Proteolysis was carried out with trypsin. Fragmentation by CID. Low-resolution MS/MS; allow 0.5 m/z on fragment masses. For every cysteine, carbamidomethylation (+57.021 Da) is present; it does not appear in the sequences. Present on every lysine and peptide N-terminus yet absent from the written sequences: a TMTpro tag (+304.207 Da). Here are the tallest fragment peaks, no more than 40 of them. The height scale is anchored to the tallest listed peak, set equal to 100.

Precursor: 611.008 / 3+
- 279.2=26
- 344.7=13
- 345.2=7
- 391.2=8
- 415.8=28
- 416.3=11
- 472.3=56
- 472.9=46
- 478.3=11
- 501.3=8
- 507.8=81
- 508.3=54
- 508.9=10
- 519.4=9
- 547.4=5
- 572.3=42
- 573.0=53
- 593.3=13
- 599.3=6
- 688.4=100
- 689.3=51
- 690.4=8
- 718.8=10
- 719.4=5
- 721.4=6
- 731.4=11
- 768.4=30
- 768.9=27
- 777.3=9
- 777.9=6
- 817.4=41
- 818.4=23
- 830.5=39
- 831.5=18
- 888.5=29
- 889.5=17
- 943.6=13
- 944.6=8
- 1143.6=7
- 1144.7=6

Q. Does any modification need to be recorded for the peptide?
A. No modification to report.

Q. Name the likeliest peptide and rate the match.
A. TLPDVLAEPLSSER [near certain]

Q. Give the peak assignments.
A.
| m/z | ion |
|---|---|
| 391.2 | y3 |
| 478.3 | y4 |
| 688.4 | y6 |
| 344.7 | y6++ |
| 817.4 | y7 |
| 888.5 | y8 |
| 519.4 | b2 |
| 731.4 | b4 |
| 830.5 | b5 |
| 415.8 | b5++ |
| 943.6 | b6 |
| 472.3 | b6++ |
| 507.8 | b7++ |
| 1143.6 | b8 |
| 572.3 | b8++ |
| 721.4 | b11++ |
| 501.3 | y9++ or b2-H2O |
| 689.3 | y6 isotope |
| 818.4 | y7 isotope |
| 831.5 | b5 isotope |
| 889.5 | y8 isotope |
| 944.6 | b6 isotope |
| 1144.7 | b8 isotope |